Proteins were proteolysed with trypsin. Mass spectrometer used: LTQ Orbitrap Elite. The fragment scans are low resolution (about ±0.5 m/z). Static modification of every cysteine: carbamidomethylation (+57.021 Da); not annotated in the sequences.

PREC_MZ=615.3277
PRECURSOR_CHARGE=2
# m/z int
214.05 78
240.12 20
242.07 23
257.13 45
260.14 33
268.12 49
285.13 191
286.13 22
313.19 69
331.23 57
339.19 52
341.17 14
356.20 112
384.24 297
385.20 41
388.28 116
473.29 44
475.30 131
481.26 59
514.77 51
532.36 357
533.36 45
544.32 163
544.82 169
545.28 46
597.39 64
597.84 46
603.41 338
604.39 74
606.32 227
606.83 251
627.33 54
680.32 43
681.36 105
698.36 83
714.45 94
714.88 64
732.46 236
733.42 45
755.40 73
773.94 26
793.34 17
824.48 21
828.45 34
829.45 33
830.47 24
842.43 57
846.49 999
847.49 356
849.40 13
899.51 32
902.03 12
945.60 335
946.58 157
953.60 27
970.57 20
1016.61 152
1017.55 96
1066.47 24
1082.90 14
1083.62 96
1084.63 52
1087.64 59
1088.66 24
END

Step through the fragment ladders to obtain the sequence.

Converting the precursor at m/z 615.3277 (2+) to neutral mass gives 1228.641 Da.

The y ladder begins at 19.018 (water plus a proton) and is read from the C-terminus:
y2 260.14: +241.12 = possibly K/Q + L/I
y3 331.23: +71.09 = A
y4 388.28: +57.05 = G
y5 475.30: +87.02 = S
y6 532.36: +57.06 = G
y7 603.41: +71.05 = A
y8 732.46: +129.05 = E
y9 846.49: +114.03 = N
y10 945.60: +99.11 = V
y11 1016.61: +71.01 = A
y12 1087.64: +71.03 = A
Gap between the last y ion and the whole peptide (MH+): 142.01 = maybe A + A

Stepping through the b ions from the N-terminus, beginning from a proton (1.007):
b 214.05: +213.04 = possibly G + R, or N + V
b 285.13: +71.08 = A
b 384.24: +99.11 = V
b 627.33: +243.09 = possibly D + K/Q, or E + N, or G + W, or R + S
b 698.36: +71.03 = A
b 755.40: +57.04 = G
b 842.43: +87.03 = S
b 899.51: +57.08 = G
b 970.57: +71.06 = A
b 1083.62: +113.05 = L/I
From: last b ion; to: whole peptide (MH+ - H2O); difference: 128.02 = K/Q

Reading, N- to C-terminus: <gap 142.01>AAVNEAGSGAL(K/Q) (unresolved stretches are given as masses). I and L are not distinguished.

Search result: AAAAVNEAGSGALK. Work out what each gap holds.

AA accounts for the 142.01 gap (calc. 142.074).
Calculated mass 1228.641 Da; observed 1228.641 Da.

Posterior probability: 99%
Fragment matches:
mz,ion
846.49,y9
532.36,y6
847.49,y9 isotope
603.41,y7
945.60,y10
384.24,b5
732.46,y8
606.32,parent-H2O²⁺
285.13,b4
544.32,y12²⁺
946.58,y10 isotope
1016.61,y11
475.30,y5
388.28,y4
356.20,a5
681.36,b8-NH3
1017.55,y11 isotope
1083.62,b13
714.45,y8-H2O
698.36,b8
214.05,b3
604.39,y7 isotope
755.40,b9
313.19,y3-H2O
1087.64,y12
481.26,b6-NH3
842.43,b10
331.23,y3
627.33,b7
1084.63,b13 isotope
733.42,y8 isotope
533.36,y6 isotope
257.13,a4
473.29,y10²⁺
680.32,b8-H2O
385.20,b5 isotope
828.45,y9-H2O
260.14,y2
899.51,b11
1066.47,b13-NH3
1088.66,y12 isotope
824.48,b10-H2O
970.57,b12